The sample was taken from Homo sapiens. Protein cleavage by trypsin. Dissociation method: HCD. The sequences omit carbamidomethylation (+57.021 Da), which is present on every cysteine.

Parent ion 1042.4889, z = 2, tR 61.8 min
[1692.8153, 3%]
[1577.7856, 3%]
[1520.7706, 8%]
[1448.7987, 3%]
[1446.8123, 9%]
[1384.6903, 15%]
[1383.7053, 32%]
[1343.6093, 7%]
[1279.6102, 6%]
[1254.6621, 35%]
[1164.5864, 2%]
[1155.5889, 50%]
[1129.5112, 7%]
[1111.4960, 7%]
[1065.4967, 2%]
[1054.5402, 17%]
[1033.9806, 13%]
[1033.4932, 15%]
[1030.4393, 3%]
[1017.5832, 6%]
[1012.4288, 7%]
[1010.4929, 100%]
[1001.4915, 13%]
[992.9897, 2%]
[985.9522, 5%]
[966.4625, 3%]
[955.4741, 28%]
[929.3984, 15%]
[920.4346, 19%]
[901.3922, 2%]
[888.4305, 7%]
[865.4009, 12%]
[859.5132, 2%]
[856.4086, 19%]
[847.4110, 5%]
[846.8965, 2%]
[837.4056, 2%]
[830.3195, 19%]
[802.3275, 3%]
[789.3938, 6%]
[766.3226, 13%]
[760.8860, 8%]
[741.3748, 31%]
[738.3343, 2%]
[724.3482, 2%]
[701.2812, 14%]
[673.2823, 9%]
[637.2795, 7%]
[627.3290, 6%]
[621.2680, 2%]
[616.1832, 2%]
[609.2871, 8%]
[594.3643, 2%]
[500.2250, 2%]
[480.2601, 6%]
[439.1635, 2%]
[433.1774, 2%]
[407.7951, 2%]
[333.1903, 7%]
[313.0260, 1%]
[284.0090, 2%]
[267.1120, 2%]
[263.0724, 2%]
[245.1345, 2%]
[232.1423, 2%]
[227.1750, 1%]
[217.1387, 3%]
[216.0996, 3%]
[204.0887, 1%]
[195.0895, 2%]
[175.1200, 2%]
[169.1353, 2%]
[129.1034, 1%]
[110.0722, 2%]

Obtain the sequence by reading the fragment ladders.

The precursor has m/z 1042.4889 and charge 2+, which gives a neutral mass of 2082.963 Da.

y ladder (C-terminus first), start = water + proton (19.018):
y1 175.1200: +156.1022 = R
y2 232.1423: +57.0223 = G
y3 333.1903: +101.0480 = T
y4 480.2601: +147.0698 = F
y5 627.3290: +147.0689 = F
y6 741.3748: +114.0458 = N
y7 856.4086: +115.0338 = D
y8 955.4741: +99.0655 = V
y9 1054.5402: +99.0661 = V
y10 1155.5889: +101.0487 = T
y11 1254.6621: +99.0732 = V
y12 1383.7053: +129.0432 = E
y13 1520.7706: +137.0653 = H
y14 1577.7856: +57.0150 = G
y15 1692.8153: +115.0297 = D
Intact peptide (MH+) less the final y ion: 391.16 = a gap that this step does not resolve

b series, read from the N-terminus, starting from a proton (1.007):
b2 245.1345: +244.1272 = a mass that would fit F + P, or L/I + M
b? 701.2812: +456.1467 = a gap that this step does not resolve
b? 830.3195: +129.0383 = E
b? 929.3984: +99.0789 = V
b? 1030.4393: +101.0409 = T
b? 1129.5112: +99.0719 = V
b? 1343.6093: +214.0981 = a mass that would fit D + V

Given the precursor mass, the b ion at 245.1345 and the y ion at 1692.8153 break bonds that are 147.03 apart: M(+15.99)

From these steps alone: [244.1272 Da]M[Oxidation]DGHEVTVVDNFFTGR.

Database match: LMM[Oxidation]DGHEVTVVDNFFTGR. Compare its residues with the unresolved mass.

LM accounts for the 244.1272 gap (calc. 244.125).
The whole peptide comes to 2082.950 Da, against 2082.963 measured.

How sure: 99%
Peak annotations:
175.1200: y_1
232.1423: y_2
333.1903: y_3
480.2601: y_4
627.3290: y_5
741.3748: y_6
856.4086: y_7
955.4741: y_8
1054.5402: y_9
1155.5889: y_10
1254.6621: y_11
1383.7053: y_12
1520.7706: y_13
760.8860: y_13(2+)
1577.7856: y_14
789.3938: y_14(2+)
1692.8153: y_15
920.4346: y_16(2+)
985.9522: y_17(2+)
245.1345: b_2
701.2812: b_6
830.3195: b_7
929.3984: b_8
1030.4393: b_9
1129.5112: b_10
1343.6093: b_12
724.3482: y_6-NH3
888.4305: y_16-CH4SO(2+)
500.2250: b_5-CH4SO
637.2795: b_6-CH4SO
766.3226: b_7-CH4SO
865.4009: b_8-CH4SO
1012.4288: b_9-H2O
1111.4960: b_10-H2O
1164.5864: b_11-CH4SO
1279.6102: b_12-CH4SO
217.1387: a_2
673.2823: a_6
802.3275: a_7
1010.4929: prec-CH4SO(2+)
1033.4932: prec-H2O(2+)
1033.9806: prec-NH3(2+)
195.0895: internal GH
263.0724: internal M[Oxidation]D
267.1120: internal HE
439.1635: internal DGHE
110.0722: imm(H)